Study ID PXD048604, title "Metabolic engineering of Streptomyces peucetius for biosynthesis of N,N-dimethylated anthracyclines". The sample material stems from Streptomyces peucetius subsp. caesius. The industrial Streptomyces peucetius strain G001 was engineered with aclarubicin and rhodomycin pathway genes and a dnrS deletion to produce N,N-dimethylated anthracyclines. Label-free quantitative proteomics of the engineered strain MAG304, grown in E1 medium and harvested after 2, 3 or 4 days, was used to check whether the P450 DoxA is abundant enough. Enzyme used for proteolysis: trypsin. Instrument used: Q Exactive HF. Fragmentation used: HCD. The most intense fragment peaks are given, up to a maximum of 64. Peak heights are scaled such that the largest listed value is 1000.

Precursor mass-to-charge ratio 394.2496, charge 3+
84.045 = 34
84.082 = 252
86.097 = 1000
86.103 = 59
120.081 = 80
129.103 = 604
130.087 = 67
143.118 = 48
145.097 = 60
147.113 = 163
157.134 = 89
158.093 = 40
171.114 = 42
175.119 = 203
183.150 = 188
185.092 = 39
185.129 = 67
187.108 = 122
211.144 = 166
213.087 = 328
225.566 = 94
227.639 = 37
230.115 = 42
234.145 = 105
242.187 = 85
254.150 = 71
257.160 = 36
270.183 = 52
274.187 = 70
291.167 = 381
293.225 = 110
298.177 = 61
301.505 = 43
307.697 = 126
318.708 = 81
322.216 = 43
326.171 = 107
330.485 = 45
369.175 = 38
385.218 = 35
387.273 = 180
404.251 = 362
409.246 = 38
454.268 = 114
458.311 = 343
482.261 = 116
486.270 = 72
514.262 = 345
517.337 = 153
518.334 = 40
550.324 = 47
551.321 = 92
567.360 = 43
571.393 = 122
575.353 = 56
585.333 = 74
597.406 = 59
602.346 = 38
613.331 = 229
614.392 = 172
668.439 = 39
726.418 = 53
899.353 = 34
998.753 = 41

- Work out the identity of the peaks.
  147.113 = y1, 234.145 = y2, 291.167 = y3, 404.251 = y4, 517.337 = y5, 614.392 = y6, 307.697 = y6++, 242.187 = b2, 454.268 = b4, 227.639 = b4++, 129.103 = y1-H2O, 130.087 = y1-NH3, 322.216 = b3-NH3, 550.324 = b5-NH3, 326.171 = int PDI, 84.082 = immonium K-NH3, 86.097 = immonium L/I

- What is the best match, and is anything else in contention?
  LKPDIPLIGSK
Confidence: confident
Alternative assignments: none in contention
Further peaks fit a co-eluting peptide: IRDEVLALVR (3+), giving 175.119 = y1, 274.187 = y2, 385.218 = b3, 387.273 = y3, 458.311 = y4, 514.262 = b4, 571.393 = y5, 613.331 = b5, 726.418 = b6